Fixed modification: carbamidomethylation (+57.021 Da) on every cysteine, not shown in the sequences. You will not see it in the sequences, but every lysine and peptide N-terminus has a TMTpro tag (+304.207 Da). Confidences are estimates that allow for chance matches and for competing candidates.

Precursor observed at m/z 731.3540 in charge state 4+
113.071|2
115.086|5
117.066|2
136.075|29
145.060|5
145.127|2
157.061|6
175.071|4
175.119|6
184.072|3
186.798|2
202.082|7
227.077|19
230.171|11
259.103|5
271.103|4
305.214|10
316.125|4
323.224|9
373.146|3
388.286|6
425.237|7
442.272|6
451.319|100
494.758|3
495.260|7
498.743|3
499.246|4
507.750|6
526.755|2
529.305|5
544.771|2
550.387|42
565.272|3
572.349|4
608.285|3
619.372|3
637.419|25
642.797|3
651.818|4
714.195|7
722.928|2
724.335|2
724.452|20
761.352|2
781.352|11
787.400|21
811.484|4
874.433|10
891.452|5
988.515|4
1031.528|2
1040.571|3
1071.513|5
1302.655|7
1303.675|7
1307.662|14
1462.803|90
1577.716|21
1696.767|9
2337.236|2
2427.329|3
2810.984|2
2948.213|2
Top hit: HSSGGGSRGGSSSGGGYGSGGGGSSSVK, 90%
Cleavages seen: 9 of 27; Protein: Keratin, type II cytoskeletal 2 epidermal (KRT2, P35908); Position in protein: 596-623; Taxon: Homo sapiens; Neutral mass: 2921.387 Da; Stretches of unproven order: S3-G6, R8-G23
Labelled peaks: 451.319 (y1); 550.387 (y2); 637.419 (y3); 724.452 (y4); 811.484 (y5); 442.272 (b1); 529.305 (b2); 787.400 (b6); 874.433 (b7); 117.066 (int(SG-CO)); 145.060 (int(SG)); 157.061 (int(SS-H2O)); 175.071 (int(SS)); 184.072 (int(SGG-H2O)); 202.082 (int(SGG)); 259.103 (int(SGGG)); 136.075 (immonium Y); 305.214 (tag ion)

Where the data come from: The sample comes from Rattus norvegicus. Photo-proximity labeling with antibody-conjugated flavin photocatalysts was used in live primary rat neurons to biotinylate and recover proteins near the GluA1 subunit of AMPA receptors. Enriched proteins were quantified by TMT multiplexed proteomics to find interactors, leading to a calcium sensor involved in homeostatic plasticity. Recorded for this sample: material: primary neurons. For digestion, trypsin was used. The mass spectrometer was Orbitrap Exploris 480. The software merged each recognised isotope cluster into one peak at charge 1.